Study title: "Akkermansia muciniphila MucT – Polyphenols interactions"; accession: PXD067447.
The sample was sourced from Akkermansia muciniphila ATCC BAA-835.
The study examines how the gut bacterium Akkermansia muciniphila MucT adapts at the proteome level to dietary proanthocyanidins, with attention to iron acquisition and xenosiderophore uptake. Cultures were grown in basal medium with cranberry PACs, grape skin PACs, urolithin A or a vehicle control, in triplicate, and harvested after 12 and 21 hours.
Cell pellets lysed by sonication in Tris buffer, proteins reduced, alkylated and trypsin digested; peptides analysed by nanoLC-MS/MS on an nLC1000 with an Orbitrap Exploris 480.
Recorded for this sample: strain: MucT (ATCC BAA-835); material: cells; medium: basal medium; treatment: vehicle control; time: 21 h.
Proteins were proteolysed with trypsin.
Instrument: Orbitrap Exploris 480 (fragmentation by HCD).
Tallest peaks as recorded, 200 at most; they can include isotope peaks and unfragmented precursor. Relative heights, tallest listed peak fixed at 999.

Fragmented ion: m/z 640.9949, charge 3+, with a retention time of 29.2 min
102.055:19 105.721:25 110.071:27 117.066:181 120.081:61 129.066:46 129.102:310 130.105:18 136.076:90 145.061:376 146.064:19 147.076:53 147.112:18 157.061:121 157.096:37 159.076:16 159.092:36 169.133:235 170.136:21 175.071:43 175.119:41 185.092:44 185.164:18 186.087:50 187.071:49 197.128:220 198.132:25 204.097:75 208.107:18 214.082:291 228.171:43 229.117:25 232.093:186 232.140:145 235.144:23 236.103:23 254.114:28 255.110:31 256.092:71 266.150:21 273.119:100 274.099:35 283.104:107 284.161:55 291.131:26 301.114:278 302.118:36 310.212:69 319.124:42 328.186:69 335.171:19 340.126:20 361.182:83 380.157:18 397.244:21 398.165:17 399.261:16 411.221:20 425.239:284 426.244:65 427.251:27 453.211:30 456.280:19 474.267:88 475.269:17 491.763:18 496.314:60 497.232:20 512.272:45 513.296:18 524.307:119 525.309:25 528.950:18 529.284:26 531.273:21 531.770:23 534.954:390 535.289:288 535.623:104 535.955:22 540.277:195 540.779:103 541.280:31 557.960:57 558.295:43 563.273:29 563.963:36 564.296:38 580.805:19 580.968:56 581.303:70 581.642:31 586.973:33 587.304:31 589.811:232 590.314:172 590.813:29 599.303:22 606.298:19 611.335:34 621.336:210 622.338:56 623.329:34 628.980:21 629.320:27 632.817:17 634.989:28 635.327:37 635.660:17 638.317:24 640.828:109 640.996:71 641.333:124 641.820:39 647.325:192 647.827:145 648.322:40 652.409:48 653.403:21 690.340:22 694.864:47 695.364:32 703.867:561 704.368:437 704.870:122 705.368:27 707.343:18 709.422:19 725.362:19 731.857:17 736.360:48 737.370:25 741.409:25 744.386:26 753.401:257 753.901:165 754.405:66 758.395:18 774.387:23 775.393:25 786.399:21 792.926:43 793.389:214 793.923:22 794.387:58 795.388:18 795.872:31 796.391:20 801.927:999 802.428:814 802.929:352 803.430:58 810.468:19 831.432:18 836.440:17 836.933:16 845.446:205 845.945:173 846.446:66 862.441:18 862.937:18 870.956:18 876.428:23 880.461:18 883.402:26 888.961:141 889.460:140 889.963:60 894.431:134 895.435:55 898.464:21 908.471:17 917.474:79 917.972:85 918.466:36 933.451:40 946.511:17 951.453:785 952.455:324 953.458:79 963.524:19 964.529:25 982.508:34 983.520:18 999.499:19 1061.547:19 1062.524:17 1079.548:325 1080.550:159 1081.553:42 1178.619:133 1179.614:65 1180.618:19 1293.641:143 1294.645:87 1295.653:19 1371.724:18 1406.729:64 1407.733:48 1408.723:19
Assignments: 175.12 (y1); 232.14 (y2); 361.18 (y3); 474.27 (y4); 621.34 (y5); 736.36 (y6); 793.39 (y7); 894.43 (y8); 951.45 (y9); 1079.55 (y10); 540.28 (y10++); 1178.62 (y11); 589.81 (y11++); 1293.64 (y12); 647.33 (y12++); 1406.73 (y13); 703.87 (y13++); 753.40 (y14++); 801.93 (y15++); 845.45 (y16++); 563.96 (y16+++); 888.96 (y17++); 917.47 (y18++); 145.06 (b2); 232.09 (b3); 319.12 (b4); 876.43 (y8-H2O); 1061.55 (y10-H2O); 1062.52 (y10-NH3); 531.27 (y10-H2O++); 580.81 (y11-H2O++); 581.30 (y11-NH3++); 638.32 (y12-H2O++); 694.86 (y13-H2O++); 792.93 (y15-H2O++); 836.44 (y16-H2O++); 908.47 (y18-H2O++); 214.08 (b3-H2O); 301.11 (b4-H2O); 398.17 (b5-H2O); 497.23 (b6-H2O); 117.07 (a2); 204.10 (a3); 291.13 (a4); 634.99 (precursor-H2O+++); 641.00 (precursor+++); 147.08 (internal-SS-CO); 157.06 (internal-SS-H2O); 157.10 (internal-SP-CO); 159.08 (internal-GT); 169.13 (internal-PV-CO); 175.07 (internal-SS); 185.09 (internal-SP); 187.07 (internal-EG); 197.13 (internal-PV); 228.17 (internal-VK); 229.12 (internal-LD); 266.15 (internal-SPV-H2O); 284.16 (internal-SPV); 310.21 (internal-PVL); 328.19 (internal-VLD); 397.24 (internal-SPVL); 425.24 (internal-PVLD); 456.28 (internal-LDVK); 524.31 (internal-PVLDV); 102.06 (imm(E)); 120.08 (imm(F)); 146.06 (b2 13C); 170.14 (internal-PV-CO 13C); 198.13 (internal-PV 13C); 302.12 (b4-H2O 13C); 426.24 (internal-PVLD 13C); 427.25 (internal-PVLD 13C2); 475.27 (y4 13C); 525.31 (internal-PVLDV 13C); 531.77 (y10-H2O++ 13C); 540.78 (y10++ 13C); 541.28 (y10++ 13C2); 564.30 (y16+++ 13C); 590.31 (y11++ 13C); 590.81 (y11++ 13C2); 622.34 (y5 13C); 635.33 (precursor-H2O+++ 13C); 635.66 (precursor-H2O+++ 13C2); 641.33 (precursor+++ 13C); 647.83 (y12++ 13C); 695.36 (y13-H2O++ 13C); 704.37 (y13++ 13C); 704.87 (y13++ 13C2); 705.37 (y13++ 13C3); 753.90 (y14++ 13C); 754.41 (y14++ 13C2); 794.39 (y7 13C); 795.39 (y7 13C2); 802.43 (y15++ 13C); 802.93 (y15++ 13C2); 803.43 (y15++ 13C3); 845.95 (y16++ 13C); 846.45 (y16++ 13C2); 889.46 (y17++ 13C); 889.96 (y17++ 13C2); 895.44 (y8 13C); 917.97 (y18++ 13C); 918.47 (y18++ 13C2); 952.46 (y9 13C); 953.46 (y9 13C2); 1080.55 (y10 13C); 1081.55 (y10 13C2); 1179.61 (y11 13C); 1180.62 (y11 13C2); 1294.65 (y12 13C); 1295.65 (y12 13C2); 1407.73 (y13 13C)
Peptide: SGSSPVLDVKGTGDFLEGR - 0.99
Elemental formula: C82H133N23O30; Precursor error: +2.1 ppm; Cleavages seen: 18 of 18; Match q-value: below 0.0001; Organism: Akkermansia muciniphila; Precursor neutral mass: 1919.963 Da; Stretches of unproven order: none